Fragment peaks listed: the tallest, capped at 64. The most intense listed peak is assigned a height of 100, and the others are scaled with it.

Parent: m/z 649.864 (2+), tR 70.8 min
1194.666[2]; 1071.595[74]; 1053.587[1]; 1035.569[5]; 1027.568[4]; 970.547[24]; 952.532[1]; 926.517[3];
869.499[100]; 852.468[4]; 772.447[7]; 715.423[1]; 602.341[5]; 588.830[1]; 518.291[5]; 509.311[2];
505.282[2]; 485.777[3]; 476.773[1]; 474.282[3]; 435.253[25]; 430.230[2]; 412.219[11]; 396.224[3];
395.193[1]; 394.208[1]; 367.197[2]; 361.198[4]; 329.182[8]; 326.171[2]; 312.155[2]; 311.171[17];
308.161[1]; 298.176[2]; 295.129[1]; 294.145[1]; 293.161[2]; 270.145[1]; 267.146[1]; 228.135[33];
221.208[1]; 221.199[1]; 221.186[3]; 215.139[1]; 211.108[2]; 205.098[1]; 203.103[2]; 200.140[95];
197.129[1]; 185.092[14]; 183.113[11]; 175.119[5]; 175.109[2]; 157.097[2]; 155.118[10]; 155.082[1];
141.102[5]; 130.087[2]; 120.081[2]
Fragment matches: PG internal at 155.08 | TT-28 internal at 175.11 | y1 at 175.12 | TT-18 internal at 185.09 | IT-18 internal at 197.13 | a2 at 200.14 | TT internal at 203.10 | b2-17 at 211.11 | IT internal at 215.14 | b2 at 228.14 | b3-18 at 311.17 | b3-17 at 312.16 | b3 at 329.18 | y2 at 361.20 | PGLQ internal at 396.22 | b4-18 at 412.22 | b4 at 430.23 | y7^2 at 435.25 | y3 at 474.28 | y8-18^2 at 476.77 | y8^2 at 485.78 | PGLQI internal at 509.31 | y4 at 602.34 | y5 at 715.42 | y6 at 772.45 | y7-17 at 852.47 | y7 at 869.50 | y8-18 at 952.53 | y8 at 970.55 | y9-18 at 1053.59 | y9 at 1071.60
Candidate: NITTPGLQIWR
Estimated confidence: 99%
Mods: none | Formula: C59H95N17O16 | Share of listed intensity explained: 86% | Backbone bonds with an ion: 9 of 10 | From protein: Villin-1 (VIL1, P09327) | Position in protein: 13-23 | Order not fixed by the main ion series: N1-I2

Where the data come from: Taxon: Homo sapiens. Recorded for this sample: material: kidney tissue; method: LC-MS/MS, Q Exactive HF. The fragments were produced by HCD.